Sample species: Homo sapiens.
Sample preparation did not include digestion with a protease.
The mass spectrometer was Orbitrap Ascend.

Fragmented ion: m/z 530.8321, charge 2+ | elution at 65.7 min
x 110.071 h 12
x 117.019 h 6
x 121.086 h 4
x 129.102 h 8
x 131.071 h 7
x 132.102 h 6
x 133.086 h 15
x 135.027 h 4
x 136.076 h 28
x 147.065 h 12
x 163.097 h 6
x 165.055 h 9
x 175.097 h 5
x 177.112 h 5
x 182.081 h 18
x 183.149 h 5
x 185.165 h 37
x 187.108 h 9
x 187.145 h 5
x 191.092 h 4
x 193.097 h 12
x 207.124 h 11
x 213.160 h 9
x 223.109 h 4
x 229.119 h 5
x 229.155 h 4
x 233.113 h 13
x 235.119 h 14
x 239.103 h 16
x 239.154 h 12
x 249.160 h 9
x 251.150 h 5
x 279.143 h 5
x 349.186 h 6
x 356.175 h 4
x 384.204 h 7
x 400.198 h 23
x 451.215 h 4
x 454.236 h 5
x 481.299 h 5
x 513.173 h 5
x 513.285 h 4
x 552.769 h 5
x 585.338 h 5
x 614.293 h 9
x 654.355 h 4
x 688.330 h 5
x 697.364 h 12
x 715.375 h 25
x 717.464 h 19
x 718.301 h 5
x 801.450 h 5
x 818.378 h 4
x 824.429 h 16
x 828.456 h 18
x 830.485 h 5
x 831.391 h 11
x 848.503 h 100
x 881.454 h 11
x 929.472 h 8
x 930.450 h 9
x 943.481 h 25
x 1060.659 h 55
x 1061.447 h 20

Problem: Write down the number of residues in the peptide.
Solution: It contains 9 residues.

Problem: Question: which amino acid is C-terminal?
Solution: Leucine or isoleucine, symbol L/I.

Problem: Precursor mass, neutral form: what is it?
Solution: 1059.650 Da. Working: subtract the proton mass 1.00728 from the m/z, then multiply by 2.

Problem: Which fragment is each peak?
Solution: 132.10 -> y1 | 717.46 -> y6 | 848.50 -> y7 | 481.30 -> y8++ | 213.16 -> b2 | 185.17 -> a2 | 1060.66 -> precursor

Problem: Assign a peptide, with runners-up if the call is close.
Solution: {"VIMSIRTKL": "99%"}

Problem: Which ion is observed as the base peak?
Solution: Peak m/z 848.503 -> y7: the last 7 residues (MSIRTKL), charge 1+.

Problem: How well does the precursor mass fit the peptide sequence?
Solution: The error is +2.1 ppm relative to the theoretical m/z of 530.8310.

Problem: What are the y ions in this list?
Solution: y1, y6, y7 and y8.

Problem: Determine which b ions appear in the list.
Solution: b2.